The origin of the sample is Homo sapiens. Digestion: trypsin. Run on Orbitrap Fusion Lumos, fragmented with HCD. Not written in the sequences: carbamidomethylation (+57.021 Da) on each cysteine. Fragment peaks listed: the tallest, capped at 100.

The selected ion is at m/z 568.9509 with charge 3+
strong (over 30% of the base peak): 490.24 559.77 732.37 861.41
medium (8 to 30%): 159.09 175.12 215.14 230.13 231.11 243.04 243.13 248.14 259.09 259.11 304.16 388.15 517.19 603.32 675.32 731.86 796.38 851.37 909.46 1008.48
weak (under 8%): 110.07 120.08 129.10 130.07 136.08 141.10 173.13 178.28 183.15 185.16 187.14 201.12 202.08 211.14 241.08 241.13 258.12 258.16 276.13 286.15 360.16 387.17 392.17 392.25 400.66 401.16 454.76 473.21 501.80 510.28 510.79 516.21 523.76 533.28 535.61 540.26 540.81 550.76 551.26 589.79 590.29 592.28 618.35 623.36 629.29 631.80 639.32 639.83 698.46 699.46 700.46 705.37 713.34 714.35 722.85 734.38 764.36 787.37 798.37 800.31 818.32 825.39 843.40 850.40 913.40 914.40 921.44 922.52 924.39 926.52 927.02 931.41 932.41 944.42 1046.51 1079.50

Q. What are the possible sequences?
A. IELSSEHGFLTVGCR [99%]

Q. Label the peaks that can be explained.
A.
732.37 → y13++ 13C
731.86 → y13++
175.12 → y1+
796.38 → b7+
215.14 → a2+
909.46 → y8+
675.32 → y12++
243.13 → b2+
120.08 → imm. F
787.37 → y14-H2O++
523.76 → y9++
1046.51 → y9+
110.07 → imm. H
392.17 → y3+
592.28 → y5+
631.80 → y11++
705.37 → y6+
722.85 → y13-H2O++

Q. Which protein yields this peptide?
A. Ret finger protein-like 4A-like protein 1 (RFPL4AL1, F8VTS6), residues 178 to 192.

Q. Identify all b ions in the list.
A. b2 and b7.

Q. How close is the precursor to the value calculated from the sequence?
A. Theoretical m/z = 568.9506, thus error = +0.4 ppm.

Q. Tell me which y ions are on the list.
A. y1, y3, y5, y6, y8, y9, y11, y12 and y13.